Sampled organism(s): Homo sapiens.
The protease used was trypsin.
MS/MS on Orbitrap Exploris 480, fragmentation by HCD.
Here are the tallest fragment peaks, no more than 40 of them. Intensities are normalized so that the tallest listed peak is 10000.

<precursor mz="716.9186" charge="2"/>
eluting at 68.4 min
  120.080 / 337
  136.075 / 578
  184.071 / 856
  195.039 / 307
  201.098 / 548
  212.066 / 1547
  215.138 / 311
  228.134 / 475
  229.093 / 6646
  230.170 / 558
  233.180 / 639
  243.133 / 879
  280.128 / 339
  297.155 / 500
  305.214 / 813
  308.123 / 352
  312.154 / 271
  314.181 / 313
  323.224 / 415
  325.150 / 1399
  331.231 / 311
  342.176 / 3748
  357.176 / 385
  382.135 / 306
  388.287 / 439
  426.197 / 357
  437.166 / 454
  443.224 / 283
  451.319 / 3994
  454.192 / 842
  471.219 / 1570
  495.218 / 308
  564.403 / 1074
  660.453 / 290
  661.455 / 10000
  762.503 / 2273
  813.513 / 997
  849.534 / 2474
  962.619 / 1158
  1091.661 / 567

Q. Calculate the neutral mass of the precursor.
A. Mass (neutral) 1431.823 Da, computed as (m/z − 1.00728) × 2.

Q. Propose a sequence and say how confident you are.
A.
  NNLELSTPLK[+304.2071], probability 0.99

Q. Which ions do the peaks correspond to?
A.
| m/z | ion |
|---|---|
| 451.32 | y1+ |
| 564.40 | y2+ |
| 661.46 | y3+ |
| 762.50 | y4+ |
| 849.53 | y5+ |
| 962.62 | y6+ |
| 1091.66 | y7+ |
| 229.09 | b2+ |
| 342.18 | b3+ |
| 471.22 | b4+ |
| 212.07 | b2-NH3+ |
| 325.15 | b3-NH3+ |
| 454.19 | b4-NH3+ |
| 201.10 | a2+ |
| 314.18 | a3+ |
| 443.22 | a4+ |
| 215.14 | internal LE-CO |
| 228.13 | internal NL |
| 243.13 | internal LE |
| 357.18 | internal NLE |
| 305.21 | tag ion |

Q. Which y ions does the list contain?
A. y1, y2, y3, y4, y5, y6 and y7.